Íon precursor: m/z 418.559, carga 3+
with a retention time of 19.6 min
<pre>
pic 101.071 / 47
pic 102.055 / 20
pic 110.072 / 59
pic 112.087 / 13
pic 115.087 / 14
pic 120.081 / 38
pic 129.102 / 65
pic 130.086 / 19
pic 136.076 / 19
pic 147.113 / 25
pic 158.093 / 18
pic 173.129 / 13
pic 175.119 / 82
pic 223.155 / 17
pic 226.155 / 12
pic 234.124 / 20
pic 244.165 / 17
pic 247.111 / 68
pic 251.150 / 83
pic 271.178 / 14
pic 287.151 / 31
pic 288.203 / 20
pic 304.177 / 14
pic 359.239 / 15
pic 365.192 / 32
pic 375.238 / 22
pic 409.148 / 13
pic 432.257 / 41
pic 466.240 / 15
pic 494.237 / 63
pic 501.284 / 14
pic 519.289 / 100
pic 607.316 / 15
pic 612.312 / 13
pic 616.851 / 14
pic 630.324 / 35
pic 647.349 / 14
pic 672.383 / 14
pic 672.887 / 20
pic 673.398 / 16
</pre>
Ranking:
- LHNELQSGSLR (confidence 99%)
Elemental formula: C52H88N18O18 | Monoisotopic mass: 1252.6524 Da | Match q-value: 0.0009 | Order not shown by the fragments: L1-H2
Peak labels: [(519.289, "y5"), (251.150, "b2"), (175.119, "y1"), (494.237, "b4"), (110.072, "H immonium"), (101.071, "Q immonium"), (432.257, "y4"), (630.324, "y6-NH3"), (365.192, "b3"), (375.238, "y3"), (288.203, "y2"), (102.055, "E immonium"), (158.093, "y1-NH3"), (223.155, "a2"), (466.240, "a4"), (607.316, "b5"), (647.349, "y6"), (271.178, "y2-NH3"), (501.284, "y5-H2O"), (112.087, "R-NH3 immonium")]

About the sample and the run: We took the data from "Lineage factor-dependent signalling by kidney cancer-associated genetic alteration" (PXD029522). The specimen is from Homo sapiens. Sample conditions: material: cells; health: clear cell renal cell carcinoma; treatment: anti-PAX8 pull-down. Protease used: trypsin. Run on Q Exactive, fragmented with HCD.